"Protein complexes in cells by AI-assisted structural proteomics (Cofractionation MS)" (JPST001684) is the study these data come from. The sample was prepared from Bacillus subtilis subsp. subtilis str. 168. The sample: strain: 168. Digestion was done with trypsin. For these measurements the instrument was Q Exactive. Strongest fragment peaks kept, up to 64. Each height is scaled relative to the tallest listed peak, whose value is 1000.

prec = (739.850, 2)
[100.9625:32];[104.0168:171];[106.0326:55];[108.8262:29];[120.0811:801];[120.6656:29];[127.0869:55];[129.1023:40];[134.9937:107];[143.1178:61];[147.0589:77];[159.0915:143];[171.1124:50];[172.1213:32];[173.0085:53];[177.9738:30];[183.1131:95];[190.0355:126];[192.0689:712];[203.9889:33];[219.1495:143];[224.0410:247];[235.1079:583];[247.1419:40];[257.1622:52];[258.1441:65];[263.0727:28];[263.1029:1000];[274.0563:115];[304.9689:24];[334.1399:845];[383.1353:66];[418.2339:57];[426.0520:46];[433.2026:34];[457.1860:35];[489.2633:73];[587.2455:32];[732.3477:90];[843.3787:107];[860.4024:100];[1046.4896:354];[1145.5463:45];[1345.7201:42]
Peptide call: DFAVWQNEAE(me)QK
Posterior probability: 90%
Mods: methylation on E10
Molecular formula: C66H95N17O22
Theoretical neutral mass: 1477.6838 Da
Explained intensity: 64%
Bond coverage: 7 of 11
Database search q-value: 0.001
Source protein: Surfactin synthase subunit 2 (srfAB, Q04747)
Protein's organism: Bacillus subtilis
Observed mass: 1477.685 Da
Order not fixed by the main ion series: D1-F2, N7-E8, E10-K12
Peak identities: 120.0811 -> immonium F, 129.1023 -> y1-H2O, 143.1178 -> AV-CO internal, 159.0915 -> immonium W, 171.1124 -> AV internal, 235.1079 -> a2, 258.1441 -> y2-NH3, 263.1029 -> b2, 334.1399 -> b3, 418.2339 -> y3, 433.2026 -> b4, 489.2633 -> y4, 732.3477 -> y6, 843.3787 -> b7-H2O, 860.4024 -> y7, 1046.4896 -> y8, 1145.5463 -> y9